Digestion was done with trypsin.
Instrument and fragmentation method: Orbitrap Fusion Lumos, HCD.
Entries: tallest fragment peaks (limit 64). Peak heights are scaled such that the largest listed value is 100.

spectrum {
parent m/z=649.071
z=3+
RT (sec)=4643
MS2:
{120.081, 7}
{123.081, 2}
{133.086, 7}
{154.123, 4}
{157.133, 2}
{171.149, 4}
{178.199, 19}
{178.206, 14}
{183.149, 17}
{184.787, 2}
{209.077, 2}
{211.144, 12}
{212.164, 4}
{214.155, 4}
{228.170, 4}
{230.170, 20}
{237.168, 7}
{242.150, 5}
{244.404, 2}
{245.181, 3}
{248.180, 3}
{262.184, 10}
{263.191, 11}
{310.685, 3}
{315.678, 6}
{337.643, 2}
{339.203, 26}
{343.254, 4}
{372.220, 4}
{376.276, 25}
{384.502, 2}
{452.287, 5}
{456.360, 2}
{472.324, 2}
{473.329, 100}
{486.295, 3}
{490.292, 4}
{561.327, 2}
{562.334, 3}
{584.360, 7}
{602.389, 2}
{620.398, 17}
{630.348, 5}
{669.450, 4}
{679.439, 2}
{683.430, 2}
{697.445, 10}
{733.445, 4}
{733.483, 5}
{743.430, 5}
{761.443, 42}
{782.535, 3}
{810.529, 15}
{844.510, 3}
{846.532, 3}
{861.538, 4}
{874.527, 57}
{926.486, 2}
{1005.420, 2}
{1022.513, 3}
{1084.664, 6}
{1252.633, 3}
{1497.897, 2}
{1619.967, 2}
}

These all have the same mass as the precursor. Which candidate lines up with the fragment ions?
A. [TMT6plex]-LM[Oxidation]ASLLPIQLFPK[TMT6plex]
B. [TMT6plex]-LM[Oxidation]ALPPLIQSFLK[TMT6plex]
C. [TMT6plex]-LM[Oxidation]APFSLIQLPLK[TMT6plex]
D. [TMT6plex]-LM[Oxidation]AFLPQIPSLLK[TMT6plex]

Select A ([TMT6plex]-LM[Oxidation]ASLLPIQLFPK[TMT6plex]). Matches among the b and y ions: 12 for A, 5 for B, 5 for C and 5 for D.

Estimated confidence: 99%
Annotated peaks: 120.081 F immonium; 183.149 internal LP-CO; 211.144 internal LP; 214.155 internal IQ-CO; 230.170 intact tag; 237.168 y2++; 242.150 internal IQ; 339.203 internal PIQ; 343.254 b1; 376.276 y1; 452.287 internal LPIQ; 473.329 y2; 490.292 b2; 561.327 b3; 584.360 b4-CH4SO; 602.389 y3-H2O; 620.398 y3; 630.348 b4-H2O; 697.445 b5-CH4SO; 733.445 a5; 733.483 y4; 743.430 b5-H2O; 761.443 b5; 810.529 b6-CH4SO; 844.510 y5-NH3; 846.532 a6; 861.538 y5; 874.527 b6; 1084.664 b8